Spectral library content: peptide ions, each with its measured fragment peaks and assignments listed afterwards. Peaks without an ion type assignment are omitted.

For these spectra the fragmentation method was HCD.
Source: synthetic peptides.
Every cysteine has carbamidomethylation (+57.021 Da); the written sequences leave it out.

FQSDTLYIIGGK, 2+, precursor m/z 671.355
120.081	999	imm F
129.102	56	y1-18
147.112	39	y1
204.134	70	y2
259.107	220	b2-17
261.155	368	y3
276.134	364	b2
304.113	45	int. SDT
363.166	43	b3
374.239	358	y4
378.201	44	int. TLY
417.197	57	int. SDTL
487.322	195	y5
491.284	34	int. TLYI
493.229	35	int. DTLY
588.816	146	y11-18^2
650.386	229	y6
763.470	93	y7
864.518	135	y8
979.543	107	y9
1048.565	47	y10-18
1066.576	565	y10
Confidence: secure

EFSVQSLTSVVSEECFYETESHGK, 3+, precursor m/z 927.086
216.097	208	int. QS
249.124	674	a2
259.109	210	b2-18
277.119	348	b2
315.167	202	int. SVQ
346.139	771	b3-18
364.150	229	b3
445.209	560	b4-18
658.321	255	y6
787.361	384	y7
801.830	387	y13^2
851.357	426	y14^2
944.409	490	y16^2
950.434	487	y8
994.933	739	y17^2
1051.477	591	y18^2
1095.004	999	y19^2
1097.496	201	y9
1150.010	306	y20-18^2
1150.511	617	y20-17^2
1159.030	988	y20^2
1252.065	370	y22^2
1252.559	722	y22^2 isotope
1257.514	338	y10
1386.555	315	y11
1602.648	870	y13
1701.689	442	y14
Confidence: secure

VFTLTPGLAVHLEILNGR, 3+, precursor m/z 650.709
120.081	353	imm F
187.143	183	int. TL-28
215.139	268	int. TL
219.149	416	a2
247.145	227	b2
268.166	114	int. PGL
330.181	123	b3-18
339.202	132	int. PGLA
341.220	116	int. ILN
348.192	157	b3
438.269	104	int. PGLAV
476.274	104	y8^2
646.368	176	y12^2
694.902	872	y13^2
695.404	999	y13^2 isotope
701.394	139	y6
745.427	278	y14^2
745.930	287	y14^2 isotope
814.474	207	y7
829.481	549	b8
852.496	137	y16^2
852.994	178	y16^2 isotope
951.530	340	y8
1388.800	156	y13
Confidence: secure